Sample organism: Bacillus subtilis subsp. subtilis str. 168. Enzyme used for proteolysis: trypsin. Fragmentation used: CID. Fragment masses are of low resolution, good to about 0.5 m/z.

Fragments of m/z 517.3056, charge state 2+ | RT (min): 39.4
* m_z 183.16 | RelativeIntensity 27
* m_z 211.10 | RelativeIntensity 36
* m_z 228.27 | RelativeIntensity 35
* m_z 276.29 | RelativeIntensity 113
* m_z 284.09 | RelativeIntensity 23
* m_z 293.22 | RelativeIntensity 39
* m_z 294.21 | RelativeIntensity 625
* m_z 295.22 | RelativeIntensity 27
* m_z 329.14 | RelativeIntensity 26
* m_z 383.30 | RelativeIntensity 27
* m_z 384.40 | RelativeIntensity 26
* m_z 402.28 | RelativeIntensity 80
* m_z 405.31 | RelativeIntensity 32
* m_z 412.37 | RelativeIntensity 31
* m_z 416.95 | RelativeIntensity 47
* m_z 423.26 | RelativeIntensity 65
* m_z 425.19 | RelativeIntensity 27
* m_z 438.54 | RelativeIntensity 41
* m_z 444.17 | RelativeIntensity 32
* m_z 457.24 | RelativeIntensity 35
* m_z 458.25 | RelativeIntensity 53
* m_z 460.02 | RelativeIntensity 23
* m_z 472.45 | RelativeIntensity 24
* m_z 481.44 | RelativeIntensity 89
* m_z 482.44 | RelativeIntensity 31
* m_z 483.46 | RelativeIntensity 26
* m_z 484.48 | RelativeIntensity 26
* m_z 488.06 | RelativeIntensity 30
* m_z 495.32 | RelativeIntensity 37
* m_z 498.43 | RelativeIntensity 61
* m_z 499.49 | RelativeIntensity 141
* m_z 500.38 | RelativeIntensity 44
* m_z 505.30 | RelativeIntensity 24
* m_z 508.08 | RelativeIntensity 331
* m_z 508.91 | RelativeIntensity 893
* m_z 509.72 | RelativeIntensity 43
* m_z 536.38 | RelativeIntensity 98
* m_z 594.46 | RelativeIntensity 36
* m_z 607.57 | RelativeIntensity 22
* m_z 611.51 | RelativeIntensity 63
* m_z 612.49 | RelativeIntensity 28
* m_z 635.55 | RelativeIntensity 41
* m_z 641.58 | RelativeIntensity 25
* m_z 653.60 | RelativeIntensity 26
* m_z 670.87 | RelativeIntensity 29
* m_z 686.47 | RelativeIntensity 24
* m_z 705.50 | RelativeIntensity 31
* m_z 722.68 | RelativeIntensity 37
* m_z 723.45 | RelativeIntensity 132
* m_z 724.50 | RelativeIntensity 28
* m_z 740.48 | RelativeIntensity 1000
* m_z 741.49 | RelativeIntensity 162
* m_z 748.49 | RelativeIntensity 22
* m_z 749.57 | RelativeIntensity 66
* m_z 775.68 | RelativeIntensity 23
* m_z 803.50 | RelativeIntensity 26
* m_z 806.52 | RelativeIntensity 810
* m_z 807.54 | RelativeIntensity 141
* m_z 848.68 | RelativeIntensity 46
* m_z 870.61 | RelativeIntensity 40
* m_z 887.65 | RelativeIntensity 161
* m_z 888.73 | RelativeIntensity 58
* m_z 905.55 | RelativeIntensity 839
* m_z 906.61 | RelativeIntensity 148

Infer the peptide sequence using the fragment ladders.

Precursor at m/z 517.3056 and 2+, hence neutral mass 1032.597 Da.

y series read C-terminus first; origin at water plus a proton (19.018):
y2 294.21: +275.19 = possibly C(+57.02) + D, or F + K/Q, or K/Q + M(+15.99)
y3 423.26: +129.05 = E
y4 536.38: +113.12 = L/I
y6 749.57: +213.19 = possibly G + R, or N + V
y7 806.52: +56.95 = G
y8 905.55: +99.03 = V
Last y ion to whole peptide (MH+): 128.05 = K/Q

b ladder (N-terminus first), start = proton (1.007):
b2 228.27: +227.26 = possibly A + R, or K/Q + V, or L/I + N
b(n) 498.43: +270.16 = possibly N + R
b(n) 611.51: +113.08 = L/I
b(n) 740.48: +128.97 = E
b(n) 887.65: +147.17 = F
From the last b ion up to MH+ less water: 127.94 = K/Q

Sequence with mass gaps: (K/Q)VG[213.19]LEF(K/Q). Leu and Ile weigh the same, so both are written L.

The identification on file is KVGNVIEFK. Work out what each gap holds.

Gap 213.19 -> NV (213.111)
Peptide mass: 1032.597 Da (calculated).

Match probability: 99%
Matched peaks: 228.27 [b2], 276.29 [y2-H2O], 294.21 [y2], 405.31 [y3-H2O], 423.26 [y3], 481.44 [b5-NH3], 482.44 [b5-NH3 isotope], 498.43 [b5], 508.08 [prec-H2O^2+], 536.38 [y4], 594.46 [b6-NH3], 611.51 [b6], 612.49 [b6 isotope], 723.45 [b7-NH3], 724.50 [b7-NH3 isotope], 740.48 [b7], 741.49 [b7 isotope], 749.57 [y6], 806.52 [y7], 807.54 [y7 isotope], 870.61 [b8-NH3], 887.65 [b8], 888.73 [b8 isotope], 905.55 [y8], 906.61 [y8 isotope]